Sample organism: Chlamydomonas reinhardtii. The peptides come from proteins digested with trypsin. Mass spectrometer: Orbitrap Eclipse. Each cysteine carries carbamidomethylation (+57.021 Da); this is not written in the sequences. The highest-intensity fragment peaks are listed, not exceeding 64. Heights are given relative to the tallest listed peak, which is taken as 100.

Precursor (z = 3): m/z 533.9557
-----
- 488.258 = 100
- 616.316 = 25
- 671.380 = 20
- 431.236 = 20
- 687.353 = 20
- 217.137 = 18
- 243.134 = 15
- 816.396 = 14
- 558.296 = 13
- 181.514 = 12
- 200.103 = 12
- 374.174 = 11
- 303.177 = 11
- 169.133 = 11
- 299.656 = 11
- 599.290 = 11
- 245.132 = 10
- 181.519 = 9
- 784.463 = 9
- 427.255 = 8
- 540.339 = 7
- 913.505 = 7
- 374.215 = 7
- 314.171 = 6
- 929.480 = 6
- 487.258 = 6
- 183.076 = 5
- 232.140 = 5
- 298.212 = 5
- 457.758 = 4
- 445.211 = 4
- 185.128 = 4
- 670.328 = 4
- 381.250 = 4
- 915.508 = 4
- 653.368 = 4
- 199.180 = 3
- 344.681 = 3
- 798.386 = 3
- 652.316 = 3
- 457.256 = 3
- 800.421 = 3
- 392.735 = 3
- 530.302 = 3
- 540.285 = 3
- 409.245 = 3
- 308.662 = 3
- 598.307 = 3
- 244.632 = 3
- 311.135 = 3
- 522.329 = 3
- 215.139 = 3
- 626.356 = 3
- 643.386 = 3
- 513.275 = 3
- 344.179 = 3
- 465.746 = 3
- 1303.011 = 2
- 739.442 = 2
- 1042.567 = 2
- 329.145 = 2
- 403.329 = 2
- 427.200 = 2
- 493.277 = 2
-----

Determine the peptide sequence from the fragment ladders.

Neutral precursor mass: 1598.845 Da, from m/z 533.9557 at charge 3+.

Stepping through the y ions from the C-terminus, beginning from water plus a proton (19.018):
y2 232.140: +213.122 = tentatively G + R, or N + V, order unknown
y3 303.177: +71.037 = A
y4 374.215: +71.038 = A
y5 431.236: +57.021 = G
y6 488.258: +57.022 = G
y7 616.316: +128.058 = Q
y8 687.353: +71.037 = A
y9 816.396: +129.043 = E
y10 929.480: +113.084 = L/I
y11 1042.567: +113.087 = L/I
Last y ion to whole peptide (MH+): 557.29 = a gap, not read here

b ladder as read from the N-terminus, with a proton (1.007) as the base:
b2 245.132: +244.125 = tentatively F + P, or L/I + M, order unknown
b3 374.174: +129.042 = E
b4 487.258: +113.084 = L/I
b5 558.296: +71.038 = A
b6 671.380: +113.084 = L/I
b7 784.463: +113.083 = L/I
b8 913.505: +129.042 = E

Together the steps give [244.125]ELALLEAQGGAA[213.122], with each open stretch written as its mass. Mass does not tell L from I, so L stands for either.

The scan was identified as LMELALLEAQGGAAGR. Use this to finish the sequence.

244.125 = LM (calculated 244.125)
213.122 = GR (calculated 213.123)
Whole peptide: calculated 1598.845 Da, measured 1598.845.

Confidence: very high, 99%
Explained peaks:
185.13	internal LA
200.10	internal AQ
215.14	internal EL-CO
217.14	a2
232.14	y2
243.13	internal EL
244.63	y6^2
245.13	b2
298.21	internal LAL
303.18	y3
308.66	y7^2
311.14	internal EAQ-H2O
314.17	internal ELA
329.15	internal EAQ
344.18	y8^2
374.17	b3
374.22	y4
427.26	internal ELAL
431.24	y5
445.21	internal MELA
487.26	b4
488.26	y6
513.28	y11-NH3^2
530.30	a5
540.29	b5-H2O
558.30	b5
599.29	y7-NH3
616.32	y7
643.39	a6
653.37	b6-H2O
670.33	y8-NH3
671.38	b6
687.35	y8
784.46	b7
798.39	y9-H2O
816.40	y9
913.51	b8
929.48	y10
1042.57	y11